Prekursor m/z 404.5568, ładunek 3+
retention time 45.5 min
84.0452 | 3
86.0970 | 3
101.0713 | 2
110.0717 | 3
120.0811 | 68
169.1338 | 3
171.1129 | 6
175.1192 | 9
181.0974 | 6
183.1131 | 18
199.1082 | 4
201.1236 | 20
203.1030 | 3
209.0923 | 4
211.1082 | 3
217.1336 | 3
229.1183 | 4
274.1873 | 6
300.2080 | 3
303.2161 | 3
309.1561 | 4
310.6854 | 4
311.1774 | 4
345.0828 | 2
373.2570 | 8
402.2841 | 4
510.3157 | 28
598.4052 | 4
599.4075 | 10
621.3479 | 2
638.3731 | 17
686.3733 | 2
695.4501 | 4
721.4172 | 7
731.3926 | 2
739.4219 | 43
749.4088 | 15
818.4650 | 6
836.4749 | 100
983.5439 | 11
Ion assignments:
175.12: y1 +R
274.19: y2 +V
373.26: y3 +V
510.32: y4 +H
638.37: y5 +Q
739.42: y6 +T
836.47: y7 +P
983.54: y8 +F
229.12: b2 +EV
621.35: y5-NH3
311.18: y5-NH3++
721.42: y6-H2O
818.47: y7-H2O
211.11: b2-H2O
201.12: a2
171.11: internal-PT-CO
181.10: internal-PT-H2O
199.11: internal-PT
84.05: immonium E-H2O
101.07: immonium Q
110.07: immonium H
120.08: immonium F
First choice: EVFPTQHVVR, almost certain
Mods: none; Chemical formula: C55H86N16O15; Monoisotopic mass: 1210.6459 Da; Error: +2.2 ppm; Matched intensity: 80%; Bonds covered: 8 of 9; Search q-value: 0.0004; Protein's organism: Homo sapiens

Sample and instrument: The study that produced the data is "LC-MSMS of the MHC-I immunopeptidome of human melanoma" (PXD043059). The sample was sourced from Homo sapiens. The sample: extract: MHC class I immunoprecipitated peptides. Was there a digestion step? No, the peptides were measured without protease treatment. Spectra were acquired on orbitrap.